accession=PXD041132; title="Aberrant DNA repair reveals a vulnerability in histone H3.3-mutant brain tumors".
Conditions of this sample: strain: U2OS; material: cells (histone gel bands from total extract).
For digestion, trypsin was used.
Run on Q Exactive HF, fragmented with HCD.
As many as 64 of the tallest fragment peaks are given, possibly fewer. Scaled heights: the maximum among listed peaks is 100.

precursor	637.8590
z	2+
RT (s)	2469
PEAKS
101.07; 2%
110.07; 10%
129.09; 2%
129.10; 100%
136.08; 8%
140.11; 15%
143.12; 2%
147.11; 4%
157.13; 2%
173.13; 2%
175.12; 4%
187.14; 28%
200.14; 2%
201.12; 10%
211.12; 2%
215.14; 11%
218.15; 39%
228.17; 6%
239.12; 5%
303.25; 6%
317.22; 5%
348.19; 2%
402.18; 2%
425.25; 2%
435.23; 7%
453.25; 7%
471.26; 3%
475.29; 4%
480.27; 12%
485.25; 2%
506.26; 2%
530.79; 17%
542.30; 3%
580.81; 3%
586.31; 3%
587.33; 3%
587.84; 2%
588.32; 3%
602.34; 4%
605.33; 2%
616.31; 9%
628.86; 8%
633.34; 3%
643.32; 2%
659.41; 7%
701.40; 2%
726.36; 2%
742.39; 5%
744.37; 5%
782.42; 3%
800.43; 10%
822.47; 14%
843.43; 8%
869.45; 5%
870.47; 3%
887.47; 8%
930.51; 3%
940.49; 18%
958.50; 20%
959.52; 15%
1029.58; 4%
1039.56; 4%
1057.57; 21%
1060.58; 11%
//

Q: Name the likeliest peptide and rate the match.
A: TLTHYK[Propionyl]SAVKA, 90%

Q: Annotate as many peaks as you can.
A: y2 at 218.15; y3 at 317.22; y5 at 475.29; y6 at 659.41; y7 at 822.47; y8^2+ at 480.27; y9 at 1060.58; y9^2+ at 530.79; b2 at 215.14; b4 at 453.25; b5 at 616.31; b6 at 800.43; b7 at 887.47; b8 at 958.50; b9 at 1057.57; y2-H2O at 200.14; y2-NH3 at 201.12; b4-H2O at 435.23; b6-H2O at 782.42; b7-H2O at 869.45; b8-H2O at 940.49; b9-H2O at 1039.56; a2 at 187.14; a4 at 425.25; a8 at 930.51; prec-H2O^2+ at 628.86; internal-TH-CO at 211.12; internal-VK at 228.17; internal-TH at 239.12; internal-YK[Propionyl] at 348.19; internal-THY at 402.18; internal-HYK[Propionyl] at 485.25; internal-YK[Propionyl]SA at 506.26; H immonium at 110.07; Y immonium at 136.08

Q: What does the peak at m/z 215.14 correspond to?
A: mz=215.14; ion=b2; description=the first 2 residues (TL), charge 1+

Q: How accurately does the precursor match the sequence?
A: Referenced to the computed m/z of 637.8588, the error is +0.3 ppm.

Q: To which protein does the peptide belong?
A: Asparagine synthetase [glutamine-hydrolyzing] (ASNS, P08243), residues 551 to 561.